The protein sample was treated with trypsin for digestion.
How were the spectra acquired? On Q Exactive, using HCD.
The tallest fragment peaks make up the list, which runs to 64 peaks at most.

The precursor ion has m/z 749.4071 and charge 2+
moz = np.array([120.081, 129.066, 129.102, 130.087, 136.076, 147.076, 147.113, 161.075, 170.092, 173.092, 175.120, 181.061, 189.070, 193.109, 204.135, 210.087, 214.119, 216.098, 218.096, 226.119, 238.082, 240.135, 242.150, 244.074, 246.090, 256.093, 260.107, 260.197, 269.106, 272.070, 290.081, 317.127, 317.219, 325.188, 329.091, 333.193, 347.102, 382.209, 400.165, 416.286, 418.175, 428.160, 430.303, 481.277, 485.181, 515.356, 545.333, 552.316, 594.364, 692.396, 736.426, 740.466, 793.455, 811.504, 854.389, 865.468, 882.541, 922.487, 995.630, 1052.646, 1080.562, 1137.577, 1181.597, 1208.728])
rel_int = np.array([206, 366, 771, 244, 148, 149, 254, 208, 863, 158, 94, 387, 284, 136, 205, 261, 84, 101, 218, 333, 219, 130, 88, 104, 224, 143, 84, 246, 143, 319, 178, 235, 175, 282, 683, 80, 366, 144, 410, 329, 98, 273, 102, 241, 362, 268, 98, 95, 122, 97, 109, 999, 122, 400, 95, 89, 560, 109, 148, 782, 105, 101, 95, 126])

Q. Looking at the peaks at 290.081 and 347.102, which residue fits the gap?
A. Spacing 57.021 -> glycine (G), residue mass 57.021.

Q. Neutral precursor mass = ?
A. 1496.800 Da, calculated as (m/z − 1.00728) × 2.

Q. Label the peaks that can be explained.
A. y1+ = 147.113, y2+ = 260.197, y4+ = 416.286, y5+ = 515.356, y7+ = 740.466, y8+ = 811.504, y9+ = 882.541, y10+ = 995.630, y11+ = 1052.646, y13+ = 1208.728, b2+ = 290.081, b3+ = 347.102, y1-H2O+ = 129.102, y1-NH3+ = 130.087, b2-H2O+ = 272.070, b3-H2O+ = 329.091, b4-H2O+ = 428.160, b5-H2O+ = 485.181, GVG internal = 214.119, PQ internal = 226.119, AAP internal = 240.135, GLA internal = 242.150, C(+57.02)GV internal = 317.127, PQV internal = 325.188, PQVG internal = 382.209, PQVGV internal = 481.277, PQVGVL internal = 594.364

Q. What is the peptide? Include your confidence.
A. EC(+57.02)GVGLAAPQVGVLK - 99%

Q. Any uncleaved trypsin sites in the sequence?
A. It has none.

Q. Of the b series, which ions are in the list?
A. b2 and b3.

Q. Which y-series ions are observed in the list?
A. y1, y2, y4, y5, y7, y8, y9, y10, y11 and y13.